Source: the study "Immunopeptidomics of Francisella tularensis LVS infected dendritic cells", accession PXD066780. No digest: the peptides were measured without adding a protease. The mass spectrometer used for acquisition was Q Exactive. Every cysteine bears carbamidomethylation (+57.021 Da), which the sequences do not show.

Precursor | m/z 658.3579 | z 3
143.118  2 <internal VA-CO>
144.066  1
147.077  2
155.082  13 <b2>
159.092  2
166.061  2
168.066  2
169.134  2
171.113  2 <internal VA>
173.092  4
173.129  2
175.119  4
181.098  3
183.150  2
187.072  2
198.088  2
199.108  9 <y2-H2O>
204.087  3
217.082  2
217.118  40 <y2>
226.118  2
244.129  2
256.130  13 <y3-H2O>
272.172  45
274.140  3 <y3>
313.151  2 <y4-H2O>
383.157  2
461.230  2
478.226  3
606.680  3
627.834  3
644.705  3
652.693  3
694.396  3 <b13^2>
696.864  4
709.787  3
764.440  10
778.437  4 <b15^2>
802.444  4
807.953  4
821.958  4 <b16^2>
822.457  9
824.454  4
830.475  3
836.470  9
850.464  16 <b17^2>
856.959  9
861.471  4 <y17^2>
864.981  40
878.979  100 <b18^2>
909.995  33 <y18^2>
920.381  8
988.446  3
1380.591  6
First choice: GPPVEQLRSPRVAPASGGPT
Estimated probability: 0.90
Mods: none
Formula: C85H141N27O27
Monoisotopic mass: 1972.0490 Da
Precursor error: +1.4 ppm
Cleavages seen: 7 of 19
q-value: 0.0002
Measured neutral mass: 1972.052 Da
Order taken from the database: G1-P2, V4-A13, P14-A15, P19-T20